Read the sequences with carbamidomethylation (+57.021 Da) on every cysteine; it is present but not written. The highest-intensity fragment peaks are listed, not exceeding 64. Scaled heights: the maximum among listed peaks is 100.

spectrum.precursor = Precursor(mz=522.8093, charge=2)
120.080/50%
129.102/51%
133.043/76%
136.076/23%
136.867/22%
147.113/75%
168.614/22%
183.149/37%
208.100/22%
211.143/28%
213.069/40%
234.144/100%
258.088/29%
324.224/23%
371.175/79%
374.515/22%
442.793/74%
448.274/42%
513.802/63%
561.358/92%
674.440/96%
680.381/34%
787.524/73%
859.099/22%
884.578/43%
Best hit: CPLLLTISK (very high)
Modified residues: only the fixed ones | Chemical formula: C47H85N11O13S | Calculated mass: 1043.6049 Da | Error: -0.8 ppm | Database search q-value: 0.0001 | Order not fixed by the main ion series: T6-I7
Annotated peaks: 147.113 is y1 | 234.144 is y2 | 448.274 is y4 | 561.358 is y5 | 674.440 is y6 | 787.524 is y7 | 884.578 is y8 | 442.793 is y8 2+ | 258.088 is b2 | 371.175 is b3 | 129.102 is y1-H2O | 680.381 is b6-H2O | 133.043 is a1 | 513.802 is precursor-H2O 2+ | 183.149 is int(PL-CO) | 211.143 is int(PL) | 324.224 is int(PLL)

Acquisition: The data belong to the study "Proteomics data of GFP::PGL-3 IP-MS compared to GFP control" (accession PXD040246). Taxon: Caenorhabditis elegans. Sample conditions: material: embryos; treatment: heat stress (26 °C); extract: GFP-Trap immunoprecipitation. The digest was prepared with trypsin. Peptides were fragmented with HCD and the spectra were recorded on Orbitrap Exploris 480.